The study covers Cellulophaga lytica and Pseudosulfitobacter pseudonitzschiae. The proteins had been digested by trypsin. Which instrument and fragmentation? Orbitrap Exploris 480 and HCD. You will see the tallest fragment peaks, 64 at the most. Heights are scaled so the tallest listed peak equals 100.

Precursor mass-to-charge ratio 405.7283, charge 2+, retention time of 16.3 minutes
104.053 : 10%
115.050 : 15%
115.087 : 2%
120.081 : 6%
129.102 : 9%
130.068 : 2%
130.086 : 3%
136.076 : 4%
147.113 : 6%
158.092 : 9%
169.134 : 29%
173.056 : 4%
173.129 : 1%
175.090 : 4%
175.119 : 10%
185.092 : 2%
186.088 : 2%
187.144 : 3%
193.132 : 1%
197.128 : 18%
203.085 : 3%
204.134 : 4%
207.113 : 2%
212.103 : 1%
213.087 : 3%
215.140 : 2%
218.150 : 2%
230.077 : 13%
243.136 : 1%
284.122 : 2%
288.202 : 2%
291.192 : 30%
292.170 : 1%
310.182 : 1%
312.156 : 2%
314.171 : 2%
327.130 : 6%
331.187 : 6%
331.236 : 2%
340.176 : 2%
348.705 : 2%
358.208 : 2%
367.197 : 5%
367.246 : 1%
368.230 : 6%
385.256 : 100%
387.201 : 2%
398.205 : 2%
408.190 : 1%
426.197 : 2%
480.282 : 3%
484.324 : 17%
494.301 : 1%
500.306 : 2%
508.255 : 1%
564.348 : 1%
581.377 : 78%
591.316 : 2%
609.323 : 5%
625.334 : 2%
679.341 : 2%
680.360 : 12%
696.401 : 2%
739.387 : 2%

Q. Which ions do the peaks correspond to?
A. {"b(2)+": 115.050, "y(1)-NH3+": 158.092, "int. PV-CO": 169.134, "int. GD": 173.056, "y(1)+": 175.119, "int. DP-CO": 185.092, "int. PV": 197.128, "int. DP": 213.087, "b(3)+": 230.077, "y(2)+": 288.202, "y(5)++": 291.192, "int. DPV": 312.156, "b(4)+": 327.130, "y(6)++": 348.705, "y(3)-H2O+": 367.246, "y(3)-NH3+": 368.230, "y(3)+": 385.256, "a(5)+": 398.205, "b(5)-H2O+": 408.190, "b(5)+": 426.197, "y(4)+": 484.324, "y(5)-NH3+": 564.348, "y(5)+": 581.377, "y(6)+": 696.401}

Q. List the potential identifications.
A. GGDPVPLR
Chance of being right: 99%

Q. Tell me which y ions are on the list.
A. y1, y2, y3, y4, y5 and y6.

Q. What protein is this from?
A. Transcription termination/antitermination protein NusG (nusG, F0RA35, Cellulophaga lytica), residues 98 to 105.

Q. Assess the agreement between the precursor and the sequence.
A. That is an error of +3.1 ppm, since the calculated m/z is 405.7271.

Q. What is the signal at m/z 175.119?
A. The ion observed at m/z 175.119 is y(1)+. It represents the last residue (R), charge 1+.